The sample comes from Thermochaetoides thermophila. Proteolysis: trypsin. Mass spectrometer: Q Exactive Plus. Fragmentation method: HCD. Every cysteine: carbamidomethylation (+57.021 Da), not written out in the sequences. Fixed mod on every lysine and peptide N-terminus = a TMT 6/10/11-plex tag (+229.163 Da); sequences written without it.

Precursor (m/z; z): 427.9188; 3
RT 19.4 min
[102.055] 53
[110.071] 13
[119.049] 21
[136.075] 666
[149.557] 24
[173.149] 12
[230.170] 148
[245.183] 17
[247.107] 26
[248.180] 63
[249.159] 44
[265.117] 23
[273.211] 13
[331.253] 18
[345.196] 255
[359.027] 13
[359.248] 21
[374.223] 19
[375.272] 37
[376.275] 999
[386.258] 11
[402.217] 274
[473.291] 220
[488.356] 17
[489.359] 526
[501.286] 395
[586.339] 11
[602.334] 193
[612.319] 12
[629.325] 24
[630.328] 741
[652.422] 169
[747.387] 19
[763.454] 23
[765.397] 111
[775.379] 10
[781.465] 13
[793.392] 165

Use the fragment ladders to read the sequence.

At charge 3+, a precursor m/z of 427.9188 gives a neutral mass of 1280.735 Da.

y-ion series, C-terminus onward, starting at 19.018 (water plus a proton):
y1 376.275: +357.257 = K(+229.16)
y2 489.359: +113.084 = L/I
y3 652.422: +163.063 = Y
y4 781.465: +129.043 = E
Gap between the last y ion and the whole peptide (MH+): 500.28 = a gap (could be D + R, after taking off the terminal +229.16, in either order)

From a start of one proton (1.007), the b ions read from the N-terminal end:
b1 345.196: +344.189 = possibly D, after taking off the terminal +229.16
b2 402.217: +57.021 = G
b3 501.286: +99.069 = V
b4 630.328: +129.042 = E
b5 793.392: +163.064 = Y
Step from the final b ion to the whole peptide (MH+ - H2O): 470.34 = a gap (could be K(+229.16) + L/I, in either order)

That gives [344.189 Da]GVEYLK; these steps do not settle the rest. L = Leu or Ile.

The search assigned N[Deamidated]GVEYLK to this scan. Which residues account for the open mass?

- [TMT6plex]-N[Deamidated]: calculated 344.190, observed 344.189
Total: 1280.738 Da calculated, 1280.735 Da from the precursor.

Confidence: secure
Identified fragments: 376.275 y1 | 630.328 b4 | 136.075 imm(Y) | 489.359 y2 | 501.286 b3 | 402.217 b2 | 345.196 b1 | 473.291 a3 | 602.334 a4 | 652.422 y3 | 793.392 b5 | 230.170 intact tag | 765.397 a5 | 102.055 imm(E) | 763.454 y4-H2O | 359.248 y1-NH3 | 374.223 a2 | 245.183 y2(2+) | 781.465 y4 | 612.319 b4-H2O | 775.379 b5-H2O